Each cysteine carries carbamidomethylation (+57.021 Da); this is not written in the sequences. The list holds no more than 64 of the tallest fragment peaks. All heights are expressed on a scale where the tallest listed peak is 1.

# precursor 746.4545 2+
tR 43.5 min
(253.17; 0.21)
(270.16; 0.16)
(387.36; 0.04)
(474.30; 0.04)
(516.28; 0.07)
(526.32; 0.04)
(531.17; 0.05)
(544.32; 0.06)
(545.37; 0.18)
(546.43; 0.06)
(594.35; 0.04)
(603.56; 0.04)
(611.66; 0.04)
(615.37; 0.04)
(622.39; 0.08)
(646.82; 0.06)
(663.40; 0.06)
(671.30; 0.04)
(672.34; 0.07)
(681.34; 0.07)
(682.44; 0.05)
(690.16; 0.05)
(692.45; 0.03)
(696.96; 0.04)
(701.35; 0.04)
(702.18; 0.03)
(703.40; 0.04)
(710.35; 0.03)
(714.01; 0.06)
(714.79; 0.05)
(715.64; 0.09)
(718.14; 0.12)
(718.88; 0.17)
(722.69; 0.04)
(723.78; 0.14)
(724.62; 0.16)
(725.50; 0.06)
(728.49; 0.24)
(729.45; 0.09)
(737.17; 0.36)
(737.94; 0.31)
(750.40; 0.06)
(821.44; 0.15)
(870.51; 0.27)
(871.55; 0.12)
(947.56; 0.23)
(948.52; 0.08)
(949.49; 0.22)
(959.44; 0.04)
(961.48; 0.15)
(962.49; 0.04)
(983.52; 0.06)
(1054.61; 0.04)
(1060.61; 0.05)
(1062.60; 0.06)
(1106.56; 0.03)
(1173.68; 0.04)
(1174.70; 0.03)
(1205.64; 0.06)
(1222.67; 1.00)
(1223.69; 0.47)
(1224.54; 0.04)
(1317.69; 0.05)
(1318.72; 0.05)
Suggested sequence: LRPAALPVELLGSR
P(correct): 0.99
Mods: none
Chemical formula: C67H118N20O18
Calculated mass: 1490.8933 Da
Mass error: +0.8 ppm
Intensity explained: 52%
Backbone bonds with an ion: 9 of 13
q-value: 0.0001
Order taken from the database: L1-R2, P3-A4, V8-E9, G12-S13
Fragment ions:
ion	m/z
y5	545.37
y7²⁺	387.36
y8	870.51
y9	983.52
y10	1054.61
y12	1222.67
b2	270.16
b6	622.39
b9	947.56
b10	1060.61
b11	1173.68
b13	1317.69
y12-NH3	1205.64
b2-NH3	253.17
b7-H2O	701.35
a6	594.35
prec-H2O²⁺	737.17
y5 iso1	546.43
y8 iso1	871.55
b9 iso1	948.52
b11 iso1	1174.70
y12 iso1	1223.69

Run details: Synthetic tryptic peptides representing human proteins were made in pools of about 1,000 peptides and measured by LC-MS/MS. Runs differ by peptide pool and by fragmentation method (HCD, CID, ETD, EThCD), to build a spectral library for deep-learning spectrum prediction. Sample conditions: run type: standard; material: synthetic tryptic peptide pool. Instrument and fragmentation method: Orbitrap Fusion ETD, CID. Expect fragment mass errors of up to 0.5 m/z. These are synthetic peptides, not a digest.